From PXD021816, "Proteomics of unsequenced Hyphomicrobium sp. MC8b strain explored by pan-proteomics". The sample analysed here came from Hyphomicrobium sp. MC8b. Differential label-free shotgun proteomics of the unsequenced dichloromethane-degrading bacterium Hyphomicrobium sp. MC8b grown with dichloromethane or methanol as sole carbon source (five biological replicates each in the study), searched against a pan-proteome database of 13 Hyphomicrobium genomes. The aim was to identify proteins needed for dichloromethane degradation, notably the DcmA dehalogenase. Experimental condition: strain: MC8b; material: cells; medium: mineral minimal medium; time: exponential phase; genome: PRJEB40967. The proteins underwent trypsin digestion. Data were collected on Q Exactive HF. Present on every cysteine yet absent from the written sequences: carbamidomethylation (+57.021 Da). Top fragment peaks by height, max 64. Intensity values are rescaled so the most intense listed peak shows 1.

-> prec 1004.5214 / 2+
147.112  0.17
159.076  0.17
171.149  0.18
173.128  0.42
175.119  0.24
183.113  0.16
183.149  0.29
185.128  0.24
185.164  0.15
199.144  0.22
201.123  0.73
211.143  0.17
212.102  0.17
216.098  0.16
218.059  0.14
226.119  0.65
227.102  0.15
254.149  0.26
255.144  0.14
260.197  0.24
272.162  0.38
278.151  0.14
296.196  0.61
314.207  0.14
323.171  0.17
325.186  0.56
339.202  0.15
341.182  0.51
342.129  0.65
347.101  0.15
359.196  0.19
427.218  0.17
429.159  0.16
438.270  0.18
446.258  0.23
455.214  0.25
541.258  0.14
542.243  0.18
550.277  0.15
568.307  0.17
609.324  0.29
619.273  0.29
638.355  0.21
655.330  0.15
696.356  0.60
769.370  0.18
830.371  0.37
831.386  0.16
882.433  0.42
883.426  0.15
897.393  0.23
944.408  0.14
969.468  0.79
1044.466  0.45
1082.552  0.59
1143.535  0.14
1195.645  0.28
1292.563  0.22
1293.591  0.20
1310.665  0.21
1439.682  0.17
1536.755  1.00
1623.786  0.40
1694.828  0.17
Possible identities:
* ISIASPEDILSWSYGEIK (99%)
PTMs: none
Calculated monoisotopic mass: 2007.0201 Da
Bonds covered: 14 of 17
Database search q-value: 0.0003
Peaks accounted for: y13 1536.755, y8 969.468, b2 201.123, int. PED 342.129, b3-H2O 296.196, y6 696.356, y9 1082.552, a2 173.128, y7 882.433, y14 1623.786, int. SIA 272.162, y5 609.324, y10 1195.645, int. SIA-H2O 254.149, int. PEDI 455.214, int. IA 185.128, y2 260.197, y4 446.258, y11 1310.665, y15 1694.828, y1 147.112, int. AS 159.076, b2-H2O 183.113, int. SPED 429.159, int. PE 227.102, int. PEDILS 655.330, b3 314.207